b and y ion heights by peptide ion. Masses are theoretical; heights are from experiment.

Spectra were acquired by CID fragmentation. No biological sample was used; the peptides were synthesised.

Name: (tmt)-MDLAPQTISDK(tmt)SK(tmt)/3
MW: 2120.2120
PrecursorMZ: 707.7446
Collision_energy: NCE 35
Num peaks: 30
361.211 8 b1
376.276 10 y1
410.786 82 y3²⁺
463.308 13 y2
468.300 5 y4²⁺
476.238 69 b2
511.816 12 y5²⁺
568.358 8 y6²⁺
589.322 31 b3
618.882 11 y7²⁺
660.359 73 b4
682.911 2 y8²⁺
731.438 100 y9²⁺
757.412 2 b5
766.956 30 y10²⁺
820.566 15 y3
823.498 71 y11²⁺
829.963 9 b11²⁺
873.479 7 b12²⁺
881.012 25 y12²⁺
885.470 7 b6
935.593 5 y4
986.518 7 b7
1022.625 23 y5
1099.602 4 b8
1135.709 4 y6
1186.634 1 b9
1236.756 4 y7
1301.661 24 b10
1461.868 5 y9

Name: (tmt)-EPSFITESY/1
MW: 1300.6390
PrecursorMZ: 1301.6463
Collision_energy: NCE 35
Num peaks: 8
543.298 6 b3
612.288 1 y5
690.366 53 b4
759.356 1 y6
803.450 81 b5
904.498 38 b6
1033.540 100 b7
1120.572 63 b8

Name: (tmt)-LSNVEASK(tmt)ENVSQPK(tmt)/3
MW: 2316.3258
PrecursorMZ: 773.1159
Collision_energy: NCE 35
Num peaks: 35
301.197 1 y3²⁺
343.254 14 b1
344.713 2 y4²⁺
376.276 14 y1
430.286 7 b2
473.328 100 y2
544.329 20 b3
601.387 5 y3
643.398 21 b4
644.387 28 b8²⁺
688.419 42 y4
694.419 14 y8²⁺
708.909 42 b9²⁺
737.935 12 y9²⁺
765.930 12 b10²⁺
787.488 10 y5
815.464 53 b11²⁺
837.975 26 y11²⁺
843.477 11 b6
858.980 21 b12²⁺
887.509 14 y12²⁺
901.530 21 y6
923.010 88 b13²⁺
930.509 5 b7
944.531 12 y13²⁺
971.536 2 b14²⁺
988.047 58 y14²⁺
1030.573 9 y7
1287.767 3 b8
1387.831 2 y8
1416.810 2 b9
1474.863 3 y9
1545.900 1 y10
1629.921 1 b11
1845.012 2 b13

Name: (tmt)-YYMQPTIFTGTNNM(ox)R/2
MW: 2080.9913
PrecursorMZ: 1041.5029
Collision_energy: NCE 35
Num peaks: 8
393.234 12 b1
556.297 25 b2
687.337 38 b3
815.396 100 b4
956.425 25 y8
1126.580 25 b7
1267.610 62 y11
1273.649 12 b8

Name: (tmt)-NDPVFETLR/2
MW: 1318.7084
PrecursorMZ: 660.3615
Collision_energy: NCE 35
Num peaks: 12
344.213 9 b1
389.251 8 y3
459.240 89 b2
518.293 1 y4
556.293 2 b3
665.362 1 y5
802.430 6 b5
861.483 100 y7
931.472 11 b6
976.510 3 y8
1032.520 4 b7
1145.604 3 b8

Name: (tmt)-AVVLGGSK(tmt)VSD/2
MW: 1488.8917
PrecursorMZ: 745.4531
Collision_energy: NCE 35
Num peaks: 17
301.207 21 b1
400.276 28 b2
499.344 99 b3
585.884 21 b8²⁺
612.428 100 b4
635.418 28 b9²⁺
669.450 9 b5
677.403 3 y4
678.934 35 b10²⁺
726.471 7 b6
764.435 3 y5
813.503 2 b7
821.457 7 y6
878.478 41 y7
991.562 30 y8
1090.631 33 y9
1189.699 7 y10

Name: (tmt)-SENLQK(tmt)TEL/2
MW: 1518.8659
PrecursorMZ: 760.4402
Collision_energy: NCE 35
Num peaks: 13
317.202 5 b1
446.245 11 b2
560.288 8 b3
579.848 29 b6²⁺
630.372 28 b7²⁺
673.372 14 b4
694.893 100 b8²⁺
719.450 10 y4
801.430 7 b5
847.509 9 y5
960.593 6 y6
1074.636 14 y7
1203.678 4 y8

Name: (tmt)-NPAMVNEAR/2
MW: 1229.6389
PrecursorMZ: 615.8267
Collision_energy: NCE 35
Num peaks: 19
175.119 4 y1
245.124 2 y4²⁺
246.156 40 y2
344.213 51 b1
375.199 8 y3
395.697 2 y7²⁺
441.266 4 b2
444.224 2 y8²⁺
489.242 5 y4
512.303 17 b3
588.310 17 y5
643.344 30 b4
719.350 7 y6
742.412 24 b5
790.388 5 y7
856.455 12 b6
887.440 100 y8
985.497 58 b7
1056.535 15 b8

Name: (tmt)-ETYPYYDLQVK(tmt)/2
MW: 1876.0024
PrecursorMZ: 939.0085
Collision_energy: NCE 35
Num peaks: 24
359.213 19 b1
376.276 24 y1
416.260 8 y5²⁺
460.260 30 b2
475.344 20 y2
579.324 12 y7²⁺
603.403 11 y3
623.324 55 b3
627.850 2 y8²⁺
709.382 2 y9²⁺
716.487 87 y4
720.377 4 b4
831.514 18 y5
883.440 14 b5
994.577 15 y6
1046.503 12 b6
1157.640 7 y7
1161.530 73 b7
1254.693 100 y8
1274.614 10 b8
1402.673 16 b9
1417.756 15 y9
1501.741 15 b10
1518.804 16 y10

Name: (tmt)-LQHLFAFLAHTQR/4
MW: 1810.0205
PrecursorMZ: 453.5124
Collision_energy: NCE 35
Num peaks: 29
175.119 2 y1
271.146 7 y4²⁺
303.178 4 y2
304.690 51 b3²⁺
306.664 2 y5²⁺
343.254 2 b1
361.232 43 b4²⁺
363.206 3 y6²⁺
401.893 4 y10³⁺
404.225 18 y3
434.766 14 b5²⁺
436.741 13 y7²⁺
447.579 5 y11³⁺
470.284 18 b6²⁺
471.313 32 b2
472.259 23 y8²⁺
503.624 2 b11³⁺
541.284 17 y4
543.819 17 b7²⁺
545.793 100 y9²⁺
600.361 18 b8²⁺
602.335 26 y10²⁺
608.372 40 b3
612.321 10 y5
635.879 8 b9²⁺
670.865 1 y11²⁺
721.456 1 b4
725.405 4 y6
872.474 2 y7

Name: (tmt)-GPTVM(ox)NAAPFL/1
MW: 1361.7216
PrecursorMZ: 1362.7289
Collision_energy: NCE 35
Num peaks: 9
485.292 3 b3
584.361 14 b4
731.396 5 b5
845.439 9 b6
916.476 35 b7
987.513 100 b8
1076.544 2 y10
1084.566 2 b9
1231.634 21 b10

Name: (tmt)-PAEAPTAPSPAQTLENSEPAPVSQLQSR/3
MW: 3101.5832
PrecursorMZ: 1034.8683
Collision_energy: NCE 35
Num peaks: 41
390.210 3 y3
398.260 3 b2
457.756 1 y8²⁺
503.294 5 y4
527.303 16 b3
541.801 7 y10²⁺
598.340 34 b4
606.323 2 y11²⁺
631.352 3 y5
695.393 3 b5
706.860 4 y13²⁺
718.384 29 y6
771.381 3 y14²⁺
796.440 20 b6
817.453 2 y7
827.923 2 y15²⁺
867.477 61 b7
878.447 3 y16²⁺
914.505 47 y8
942.477 4 y17²⁺
964.530 3 b8
977.995 1 y18²⁺
985.543 5 y9
1051.562 21 b9
1082.595 100 y10
1118.564 17 y21²⁺
1154.082 3 y22²⁺
1211.638 14 y11
1219.652 9 b11
1253.133 8 y24²⁺
1288.651 3 y25²⁺
1298.670 7 y12
1347.711 7 b12
1388.691 2 y27²⁺
1412.713 7 y13
1448.758 3 b13
1541.755 4 y14
1561.842 5 b14
1690.885 4 b15
1804.928 2 b16
1891.960 1 b17